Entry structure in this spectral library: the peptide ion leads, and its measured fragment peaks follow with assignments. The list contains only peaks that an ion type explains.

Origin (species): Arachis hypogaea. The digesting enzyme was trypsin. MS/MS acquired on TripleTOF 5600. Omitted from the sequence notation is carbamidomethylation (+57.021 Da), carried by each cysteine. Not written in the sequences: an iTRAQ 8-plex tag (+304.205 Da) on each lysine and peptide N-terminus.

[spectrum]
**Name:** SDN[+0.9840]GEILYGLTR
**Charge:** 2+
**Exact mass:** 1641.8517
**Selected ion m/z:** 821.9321
# m/z,abundance,Ion
136.076,0.01,imm(Y)
175.118,0.03,y1
259.142,0.01,y2-NH3
392.242,0.02,b1
446.267,0.02,y4
507.279,0.02,b2
609.332,0.01,y5
622.305,0.04,b3
808.354,0.02,b5
835.505,0.02,y7
921.451,0.01,b6
1021.583,0.08,y9
1136.595,0.04,y10
1251.621,0.02,y11
1642.853,1.00,p
Conf.: 98%